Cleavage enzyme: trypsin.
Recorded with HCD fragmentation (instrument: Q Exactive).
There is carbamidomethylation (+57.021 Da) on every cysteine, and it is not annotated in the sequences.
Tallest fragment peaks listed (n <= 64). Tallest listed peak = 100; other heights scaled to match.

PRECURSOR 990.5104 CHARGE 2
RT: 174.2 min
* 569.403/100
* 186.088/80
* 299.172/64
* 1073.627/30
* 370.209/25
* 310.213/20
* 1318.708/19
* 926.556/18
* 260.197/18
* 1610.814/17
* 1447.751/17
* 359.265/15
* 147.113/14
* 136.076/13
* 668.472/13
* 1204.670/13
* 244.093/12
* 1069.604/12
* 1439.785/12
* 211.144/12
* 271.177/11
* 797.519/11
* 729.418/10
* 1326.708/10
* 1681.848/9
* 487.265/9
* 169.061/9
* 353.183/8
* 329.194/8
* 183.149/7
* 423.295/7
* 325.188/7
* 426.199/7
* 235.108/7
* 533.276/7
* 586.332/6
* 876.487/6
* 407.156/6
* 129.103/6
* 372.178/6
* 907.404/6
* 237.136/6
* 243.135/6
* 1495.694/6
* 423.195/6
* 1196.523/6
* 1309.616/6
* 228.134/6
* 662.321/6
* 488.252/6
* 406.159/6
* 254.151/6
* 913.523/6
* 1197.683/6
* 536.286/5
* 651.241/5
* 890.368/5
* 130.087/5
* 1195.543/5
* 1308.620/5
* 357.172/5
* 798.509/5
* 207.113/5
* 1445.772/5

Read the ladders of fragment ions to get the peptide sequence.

Given a precursor m/z of 990.5104 and a charge of 2+, the neutral mass equals 1979.006 Da.

Reading the y ions from the C-terminus, with water plus a proton (19.018) as the start:
y1 147.113: +128.095 = K
y2 260.197: +113.084 = L/I
y3 359.265: +99.068 = V
y5 569.403: +210.138 = possibly L/I + P (order not shown)
y6 668.472: +99.069 = V
y7 797.519: +129.047 = E
y8 926.556: +129.037 = E
y9 1073.627: +147.071 = F
y10 1204.670: +131.043 = M
y11 1318.708: +114.038 = N
y12 1447.751: +129.043 = E
y13 1610.814: +163.063 = Y
y14 1681.848: +71.034 = A
The gap from the last y ion to the whole peptide (MH+) is 298.17, which corresponds to unidentified residues

b series, N-terminal end first, starting from the mass of a proton (1.007):
b2 186.088: +185.081 = possibly A + N, or G + Q (order not shown)
b3 299.172: +113.084 = L/I
b4 370.209: +71.037 = A
b5 533.276: +163.067 = Y
b6 662.321: +129.045 = E
b8 907.404: +245.083 = possibly M + N (order not shown)

These singly charged ions give only part of the sequence: [185.081]LAYENMFEEV[210.138]VLK. Mass does not tell L from I, so L stands for either.

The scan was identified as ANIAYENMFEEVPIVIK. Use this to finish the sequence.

AN weighs 185.080, for the gap of 185.081.
PI weighs 210.137, for the gap of 210.138.
Total: 1979.007 Da calculated, 1979.006 Da from the precursor.

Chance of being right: 99%
Peak labels:
569.403	y5
186.088	b2
299.172	b3
1073.627	y9
370.209	b4
310.213	internal VPI
1318.708	y11
926.556	y8
260.197	y2
1610.814	y13
1447.751	y12
359.265	y3
147.113	y1
136.076	immonium Y
668.472	y6
1204.670	y10
244.093	internal EN
211.144	internal PI
271.177	a3
797.519	y7
1681.848	y14
169.061	b2-NH3
353.183	b4-NH3
183.149	internal PI-CO
423.295	internal PIVI
235.108	internal AY
533.276	b5
407.156	internal YEN
129.103	y1-H2O
907.404	b8
228.134	internal NI
662.321	b6
406.159	internal FEE
890.368	b8-NH3
130.087	y1-NH3
207.113	internal AY-CO